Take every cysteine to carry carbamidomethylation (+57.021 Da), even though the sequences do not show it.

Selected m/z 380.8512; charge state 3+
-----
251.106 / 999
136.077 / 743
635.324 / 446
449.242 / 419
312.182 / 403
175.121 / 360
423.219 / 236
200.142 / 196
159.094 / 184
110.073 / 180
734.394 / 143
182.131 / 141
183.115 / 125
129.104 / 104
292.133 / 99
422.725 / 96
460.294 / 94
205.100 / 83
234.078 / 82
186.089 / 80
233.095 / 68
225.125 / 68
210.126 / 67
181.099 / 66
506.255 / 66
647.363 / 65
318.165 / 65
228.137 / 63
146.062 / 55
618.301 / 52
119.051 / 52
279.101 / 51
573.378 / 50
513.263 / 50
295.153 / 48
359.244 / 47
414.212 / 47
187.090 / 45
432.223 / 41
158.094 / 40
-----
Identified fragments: 251.11 (a2+) | 136.08 (immonium Y) | 635.32 (y4+) | 449.24 (y3+) | 312.18 (y2+) | 175.12 (y1+) | 423.22 (y6-NH3++) | 200.14 (internal QV-CO) | 159.09 (immonium W) | 110.07 (immonium H) | 734.39 (y5+) | 292.13 (internal YQ) | 225.13 (y3++) | 318.17 (y4++) | 228.14 (internal QV) | 618.30 (y4-NH3+) | 279.10 (b2+) | 513.26 (y7++) | 295.15 (y2-NH3+) | 158.09 (y1-NH3+)
Best hit: N[Deamidated]YQVWHHR
Probability: 0.98
Molecular formula: C52H69N17O13
Calculated monoisotopic mass: 1139.5261 Da
Precursor error: +5.0 ppm
Matched intensity: 77%
Taxon: Homo sapiens
Order not fixed by the main ion series: none

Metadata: Material from Homo sapiens was analysed. Protease used: trypsin. Ions fragmented via HCD.